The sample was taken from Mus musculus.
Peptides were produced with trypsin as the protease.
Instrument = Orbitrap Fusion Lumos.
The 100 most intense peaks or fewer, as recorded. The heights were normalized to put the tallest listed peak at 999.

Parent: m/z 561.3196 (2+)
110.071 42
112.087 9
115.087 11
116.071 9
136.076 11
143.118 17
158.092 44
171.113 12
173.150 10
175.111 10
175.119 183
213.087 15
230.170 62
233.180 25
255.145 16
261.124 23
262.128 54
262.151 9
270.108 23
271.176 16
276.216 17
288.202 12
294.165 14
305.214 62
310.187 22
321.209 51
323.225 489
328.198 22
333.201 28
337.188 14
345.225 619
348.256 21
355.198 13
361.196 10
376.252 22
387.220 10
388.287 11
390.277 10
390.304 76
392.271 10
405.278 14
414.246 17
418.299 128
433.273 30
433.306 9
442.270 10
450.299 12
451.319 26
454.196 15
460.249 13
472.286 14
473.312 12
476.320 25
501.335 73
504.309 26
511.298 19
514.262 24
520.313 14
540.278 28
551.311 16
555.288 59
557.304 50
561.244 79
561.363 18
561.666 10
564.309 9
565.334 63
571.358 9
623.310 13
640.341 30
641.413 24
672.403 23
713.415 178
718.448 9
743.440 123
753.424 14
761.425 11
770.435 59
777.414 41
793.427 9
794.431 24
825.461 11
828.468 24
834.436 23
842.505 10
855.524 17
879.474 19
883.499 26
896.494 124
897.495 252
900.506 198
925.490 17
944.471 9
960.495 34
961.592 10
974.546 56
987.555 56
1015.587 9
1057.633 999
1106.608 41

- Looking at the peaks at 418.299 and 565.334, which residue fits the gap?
  Observed 147.035, residue mass 147.035, matched to methionine (M) with oxidation.

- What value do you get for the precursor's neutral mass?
  1120.625 Da; that is (m/z − 1.00728) times 2.

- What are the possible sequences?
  {"[TMTpro]-LM[Oxidation]PN[Deamidated]GLR": "99%"}

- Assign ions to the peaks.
  y1+ = 175.119; y2+ = 288.202; y3+ = 345.225; y4+ = 460.249; y5+ = 557.304; b1+ = 418.299; b2+ = 565.334; b4+ = 777.414; b5+ = 834.436; y1-NH3+ = 158.092; y2-NH3+ = 271.176; y3-NH3+ = 328.198; y5-NH3+ = 540.278; y6-CH4SO+ = 640.341; b2-CH4SO+ = 501.335; b4-CH4SO+ = 713.415; b5-CH4SO+ = 770.435; a1+ = 390.304; int(PN[Deamidated]G) = 270.108; immonium R-NH3 = 112.087; cleaved tag = 305.214

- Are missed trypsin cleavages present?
  Zero missed sites.